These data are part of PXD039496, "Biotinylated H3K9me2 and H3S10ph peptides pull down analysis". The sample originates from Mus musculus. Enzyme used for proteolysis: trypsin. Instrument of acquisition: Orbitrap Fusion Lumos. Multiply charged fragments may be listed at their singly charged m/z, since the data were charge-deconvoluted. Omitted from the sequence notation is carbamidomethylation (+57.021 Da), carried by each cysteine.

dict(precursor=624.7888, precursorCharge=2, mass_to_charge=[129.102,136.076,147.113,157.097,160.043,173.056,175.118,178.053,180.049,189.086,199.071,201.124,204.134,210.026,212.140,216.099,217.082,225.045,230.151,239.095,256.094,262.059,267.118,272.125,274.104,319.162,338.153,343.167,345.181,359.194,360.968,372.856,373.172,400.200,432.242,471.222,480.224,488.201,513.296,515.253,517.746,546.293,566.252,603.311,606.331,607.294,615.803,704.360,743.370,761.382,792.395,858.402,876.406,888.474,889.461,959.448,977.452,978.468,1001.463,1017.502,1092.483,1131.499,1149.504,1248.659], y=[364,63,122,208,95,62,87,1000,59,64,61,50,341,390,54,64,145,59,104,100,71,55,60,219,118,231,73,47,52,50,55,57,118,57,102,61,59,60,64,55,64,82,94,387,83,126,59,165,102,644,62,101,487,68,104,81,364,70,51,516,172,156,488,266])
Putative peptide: VGDTDGTGNLDGK
Assignment confidence: 99%
Formula: C49H81N15O23
Precursor error: +0.1 ppm
Explained intensity: 58%
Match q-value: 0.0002
Precursor neutral mass: 1247.563 Da
Order not fixed by the main ion series: none
Fragment annotation: y8+ 761.382, y12+ 1149.504, y9+ 876.406, y6+ 603.311, a2+ 129.102, y10+ 977.452, y2+ 204.134, y3+ 319.162, b3+ 272.125, b2+ 157.097, y11+ 1092.483, y7+ 704.360, y12-H2O+ 1131.499, int DT 217.082, y1+ 147.113, int GDT 274.104, b4+ 373.172, y8-H2O+ 743.370, y4+ 432.242, y9-H2O+ 858.402, y12-H2O++ 566.252, y5+ 546.293, y10-H2O+ 959.448, int GDT-H2O 256.094, int GTG 216.099, int DT-CO 189.086, int GD 173.056, int DT-H2O 199.071, b5+ 488.201, y10-H2O++ 480.224, a4+ 345.181